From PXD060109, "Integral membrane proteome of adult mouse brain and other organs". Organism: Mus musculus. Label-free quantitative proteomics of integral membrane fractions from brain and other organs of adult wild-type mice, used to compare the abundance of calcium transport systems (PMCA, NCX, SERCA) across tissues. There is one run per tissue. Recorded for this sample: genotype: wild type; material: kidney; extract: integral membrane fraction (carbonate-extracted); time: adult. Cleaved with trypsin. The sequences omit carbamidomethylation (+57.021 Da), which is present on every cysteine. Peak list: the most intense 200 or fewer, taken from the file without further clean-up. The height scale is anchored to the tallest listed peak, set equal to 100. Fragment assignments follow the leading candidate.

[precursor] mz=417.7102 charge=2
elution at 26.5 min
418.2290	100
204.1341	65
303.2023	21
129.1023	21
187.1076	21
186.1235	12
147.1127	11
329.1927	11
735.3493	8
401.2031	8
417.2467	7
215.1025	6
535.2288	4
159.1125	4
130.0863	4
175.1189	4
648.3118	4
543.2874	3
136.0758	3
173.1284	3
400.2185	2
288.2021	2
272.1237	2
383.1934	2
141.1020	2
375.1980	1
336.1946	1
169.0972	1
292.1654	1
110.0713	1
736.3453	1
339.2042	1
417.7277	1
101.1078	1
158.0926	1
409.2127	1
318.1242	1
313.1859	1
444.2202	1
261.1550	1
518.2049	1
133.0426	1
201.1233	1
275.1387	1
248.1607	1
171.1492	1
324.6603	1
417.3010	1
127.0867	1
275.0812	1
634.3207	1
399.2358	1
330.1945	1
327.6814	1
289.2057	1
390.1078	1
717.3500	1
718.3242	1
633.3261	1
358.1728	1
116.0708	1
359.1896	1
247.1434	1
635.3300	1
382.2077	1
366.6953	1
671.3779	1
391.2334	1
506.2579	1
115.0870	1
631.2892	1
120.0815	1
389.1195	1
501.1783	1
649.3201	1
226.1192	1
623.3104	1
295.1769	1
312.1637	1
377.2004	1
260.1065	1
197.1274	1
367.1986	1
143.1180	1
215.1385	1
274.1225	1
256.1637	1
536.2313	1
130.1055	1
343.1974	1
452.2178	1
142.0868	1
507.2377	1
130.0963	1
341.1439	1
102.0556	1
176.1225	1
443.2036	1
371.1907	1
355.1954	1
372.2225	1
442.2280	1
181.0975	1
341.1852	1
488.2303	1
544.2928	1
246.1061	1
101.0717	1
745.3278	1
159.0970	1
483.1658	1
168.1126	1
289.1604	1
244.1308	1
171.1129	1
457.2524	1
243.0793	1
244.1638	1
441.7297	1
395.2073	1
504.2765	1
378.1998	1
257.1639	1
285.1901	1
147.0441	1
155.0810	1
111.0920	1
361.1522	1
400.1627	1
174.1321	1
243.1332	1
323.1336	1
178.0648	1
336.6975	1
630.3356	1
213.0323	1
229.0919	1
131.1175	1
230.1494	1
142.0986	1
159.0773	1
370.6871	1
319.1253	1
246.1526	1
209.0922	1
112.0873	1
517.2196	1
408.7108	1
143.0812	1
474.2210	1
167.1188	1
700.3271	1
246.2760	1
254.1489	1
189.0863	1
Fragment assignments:
  147.1127 y1 +K
  261.1550 y2 +N
  375.1980 y3 +N
  535.2288 y4 +C
  648.3118 y5 +L
  324.6603 y5^2
  735.3493 y6 +S
  187.1076 b2 +VS
  129.1023 y1-H2O
  130.0863 y1-NH3
  244.1308 y2-NH3
  358.1728 y3-NH3
  517.2196 y4-H2O
  518.2049 y4-NH3
  631.2892 y5-NH3
  718.3242 y6-NH3
  169.0972 b2-H2O
  159.1125 a2
  361.1522 SLC internal
  101.1078 imm K
  133.0426 imm C(cam)
  130.1055 y1-H2O iso1
  536.2313 y4 iso1
  649.3201 y5 iso1
Peptide call: VSLCNNK 99%
Theoretical neutral mass: 833.4065 Da
Error: -0.8 ppm
Share of listed intensity explained: 23%
Bonds covered: 6 of 6
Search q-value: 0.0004
Observed mass: 833.406 Da
Stretches of unproven order: none